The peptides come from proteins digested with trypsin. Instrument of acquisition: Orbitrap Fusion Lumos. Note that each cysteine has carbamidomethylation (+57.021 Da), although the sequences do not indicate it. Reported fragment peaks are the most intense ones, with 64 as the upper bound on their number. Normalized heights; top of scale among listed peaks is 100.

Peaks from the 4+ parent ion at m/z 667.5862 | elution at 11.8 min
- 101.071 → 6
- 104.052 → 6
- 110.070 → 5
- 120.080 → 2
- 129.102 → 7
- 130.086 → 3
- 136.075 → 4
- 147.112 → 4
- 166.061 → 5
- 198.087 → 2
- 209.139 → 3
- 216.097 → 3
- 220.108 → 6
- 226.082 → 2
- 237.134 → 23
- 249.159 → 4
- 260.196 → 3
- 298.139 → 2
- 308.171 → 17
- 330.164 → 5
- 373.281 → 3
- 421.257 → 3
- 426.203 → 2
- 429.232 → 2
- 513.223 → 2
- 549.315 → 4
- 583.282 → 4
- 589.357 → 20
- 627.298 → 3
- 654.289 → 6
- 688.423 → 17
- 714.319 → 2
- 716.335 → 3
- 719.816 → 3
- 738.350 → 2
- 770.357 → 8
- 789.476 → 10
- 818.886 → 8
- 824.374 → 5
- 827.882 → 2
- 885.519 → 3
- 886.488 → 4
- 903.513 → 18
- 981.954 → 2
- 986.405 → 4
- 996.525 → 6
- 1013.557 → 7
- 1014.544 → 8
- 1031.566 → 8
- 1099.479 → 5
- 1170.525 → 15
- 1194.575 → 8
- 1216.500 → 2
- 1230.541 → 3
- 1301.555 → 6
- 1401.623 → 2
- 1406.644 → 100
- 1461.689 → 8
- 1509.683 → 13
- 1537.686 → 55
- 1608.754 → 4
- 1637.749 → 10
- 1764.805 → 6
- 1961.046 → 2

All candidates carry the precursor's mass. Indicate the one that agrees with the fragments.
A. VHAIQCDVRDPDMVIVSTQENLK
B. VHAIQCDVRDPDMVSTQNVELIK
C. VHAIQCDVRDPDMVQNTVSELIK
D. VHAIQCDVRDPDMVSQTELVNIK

Choice C, VHAIQCDVRDPDMVQNTVSELIK. How many b and y ions match? 12 for A, 13 for B, 18 for C and 12 for D.

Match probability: 0.99
Fragment ions:
- 147.11: y1
- 260.20: y2
- 373.28: y3
- 589.36: y5
- 688.42: y6
- 789.48: y7
- 903.51: y8
- 1031.57: y9
- 237.13: b2
- 308.17: b3
- 421.26: b4
- 549.32: b5
- 824.37: b7
- 1194.58: b10
- 1406.64: b12
- 1537.69: b13
- 818.89: b14^2+
- 1764.81: b15
- 129.10: y1-H2O
- 130.09: y1-NH3
- 886.49: y8-NH3
- 1013.56: y9-H2O
- 1014.54: y9-NH3
- 981.95: b17-NH3^2+
- 209.14: a2
- 1509.68: a13
- 198.09: internal NT-H2O
- 216.10: internal NT
- 330.16: internal SEL
- 429.23: internal VSEL
- 101.07: immonium Q
- 104.05: immonium M
- 110.07: immonium H